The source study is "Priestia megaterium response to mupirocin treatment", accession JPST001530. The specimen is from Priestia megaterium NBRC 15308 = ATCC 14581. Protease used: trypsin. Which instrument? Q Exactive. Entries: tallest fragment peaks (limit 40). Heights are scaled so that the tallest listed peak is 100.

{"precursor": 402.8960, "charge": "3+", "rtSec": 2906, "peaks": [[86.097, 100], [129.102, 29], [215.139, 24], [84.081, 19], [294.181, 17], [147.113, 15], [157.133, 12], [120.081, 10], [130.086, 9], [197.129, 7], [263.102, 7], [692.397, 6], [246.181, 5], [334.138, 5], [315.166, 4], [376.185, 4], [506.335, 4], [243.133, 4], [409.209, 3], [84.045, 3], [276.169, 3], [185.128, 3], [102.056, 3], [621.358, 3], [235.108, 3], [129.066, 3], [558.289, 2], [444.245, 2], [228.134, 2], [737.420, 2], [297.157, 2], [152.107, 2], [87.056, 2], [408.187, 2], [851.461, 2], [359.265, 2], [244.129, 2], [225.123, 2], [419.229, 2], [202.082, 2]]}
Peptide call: LEINSLKDFK
Conf.: very strong, 99%
Close rivals: n/a
Calculated monoisotopic mass: 1205.6656 Da; Error: +0.5 ppm; Backbone bonds with an ion: 6 of 9; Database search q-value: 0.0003; Protein: Lipase family protein (BG04_3382, A0A0B6ACR1); Position in protein: 76-85; Species: Priestia megaterium; Order not fixed by the main ion series: L1-E2, S5-K7
Peak identities:
84.045  imm. E-H2O
84.081  imm. K-NH3
86.097  imm. L/I
87.056  imm. N
102.056  imm. E
120.081  imm. F
129.102  y1-H2O
130.086  y1-NH3
147.113  y1
202.082  int NS
215.139  a2
225.123  b2-H2O
228.134  int IN
235.108  int DF-CO
243.133  b2
244.129  int KD
263.102  int DF
276.169  y2-H2O
294.181  y2
297.157  int INS-H2O
315.166  int INS
409.209  y3
444.245  int SLKD
737.420  y6
851.461  y7